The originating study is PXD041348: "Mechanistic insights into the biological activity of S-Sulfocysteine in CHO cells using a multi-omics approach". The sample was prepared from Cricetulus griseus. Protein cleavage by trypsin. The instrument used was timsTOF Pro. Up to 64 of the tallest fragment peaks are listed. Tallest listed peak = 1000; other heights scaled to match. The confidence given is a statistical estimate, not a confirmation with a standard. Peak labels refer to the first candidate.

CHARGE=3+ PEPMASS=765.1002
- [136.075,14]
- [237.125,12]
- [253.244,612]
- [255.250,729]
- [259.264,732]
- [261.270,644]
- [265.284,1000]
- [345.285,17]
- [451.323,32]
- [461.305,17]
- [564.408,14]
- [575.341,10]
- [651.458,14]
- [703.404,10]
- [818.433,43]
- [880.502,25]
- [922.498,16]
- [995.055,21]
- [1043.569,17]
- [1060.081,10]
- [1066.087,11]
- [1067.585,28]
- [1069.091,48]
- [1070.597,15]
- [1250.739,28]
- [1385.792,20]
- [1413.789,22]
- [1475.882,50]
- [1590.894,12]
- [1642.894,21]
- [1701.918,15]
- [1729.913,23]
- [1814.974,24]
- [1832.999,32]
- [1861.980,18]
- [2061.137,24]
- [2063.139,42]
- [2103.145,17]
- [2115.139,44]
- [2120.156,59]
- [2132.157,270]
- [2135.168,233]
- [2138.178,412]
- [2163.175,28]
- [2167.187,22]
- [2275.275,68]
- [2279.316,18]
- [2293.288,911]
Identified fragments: 451.323 y1 +K(tmtpro), 564.408 y2 +L, 880.502 y5 +DNS, 1043.569 y6 +Y, 1475.882 y7 +K(tmtpro), 1590.894 y8 +D, 1832.999 y10 +NQ, 461.305 b2 +(tmtpro)-GV, 575.341 b3 +N, 703.404 b4 +Q, 818.433 b5 +D, 1250.739 b6 +K(tmtpro), 1413.789 b7 +Y, 1642.894 b9 +DN, 1729.913 b10 +S, 1701.918 y9-NH3, 1814.974 y10-H2O, 2293.288 prec, 136.075 imm. Y
Candidate sequences: {"(tmtpro)-GVNQDK(tmtpro)YDNSLK(tmtpro)": 0.90}
Molecular formula: C82[13C]21H168N20[15N]6O31
Precursor error: -4.7 ppm
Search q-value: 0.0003
Measured neutral mass: 2292.279 Da
Peptide ends: one end was not made by the enzyme